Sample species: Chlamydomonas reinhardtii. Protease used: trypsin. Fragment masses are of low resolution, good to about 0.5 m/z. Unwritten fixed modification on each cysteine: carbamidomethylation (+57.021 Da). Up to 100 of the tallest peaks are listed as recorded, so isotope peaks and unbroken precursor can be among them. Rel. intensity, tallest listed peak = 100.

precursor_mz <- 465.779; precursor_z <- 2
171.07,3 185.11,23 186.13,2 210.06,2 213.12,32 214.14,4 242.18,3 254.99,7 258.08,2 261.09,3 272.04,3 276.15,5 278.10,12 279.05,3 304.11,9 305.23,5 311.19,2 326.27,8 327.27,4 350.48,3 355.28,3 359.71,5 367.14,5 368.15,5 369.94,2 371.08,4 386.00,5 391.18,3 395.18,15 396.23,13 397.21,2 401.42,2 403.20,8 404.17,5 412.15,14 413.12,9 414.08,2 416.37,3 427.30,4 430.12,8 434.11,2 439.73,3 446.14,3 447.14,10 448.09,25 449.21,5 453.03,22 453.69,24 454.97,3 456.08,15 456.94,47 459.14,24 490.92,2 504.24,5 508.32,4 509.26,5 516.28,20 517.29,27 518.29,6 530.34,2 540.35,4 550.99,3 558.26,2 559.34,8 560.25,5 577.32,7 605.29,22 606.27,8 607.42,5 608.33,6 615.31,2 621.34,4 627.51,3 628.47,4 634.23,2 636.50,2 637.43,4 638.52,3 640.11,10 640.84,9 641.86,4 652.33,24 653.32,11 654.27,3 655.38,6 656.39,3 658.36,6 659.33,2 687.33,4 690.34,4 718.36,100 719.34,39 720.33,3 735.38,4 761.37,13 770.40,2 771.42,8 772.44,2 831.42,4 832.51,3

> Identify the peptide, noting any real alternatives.
VLLTLDEK
Assignment confidence: almost certain

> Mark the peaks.
185.11: a2 | 213.12: b2 | 276.15: y2 | 326.27: b3 | 391.18: y3 | 427.30: b4 | 456.94: p-H2O++ | 504.24: y4 | 540.35: b5 | 605.29: y5 | 606.27: y5 iso1 | 637.43: b6-H2O | 655.38: b6 | 656.39: b6 iso1 | 718.36: y6 | 719.34: y6 iso1 | 831.42: y7

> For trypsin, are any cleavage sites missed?
No, none.

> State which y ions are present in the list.
y2, y3, y4, y5, y6 and y7.

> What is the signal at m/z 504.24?
m/z 504.24 corresponds to y4, i.e. the last 4 residues (LDEK), charge 1+.

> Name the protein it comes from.
Uncharacterized protein (CHLRE_08g359750v5, A8JGF8), residues 60 to 67 (other genes whose proteins hold it: 1).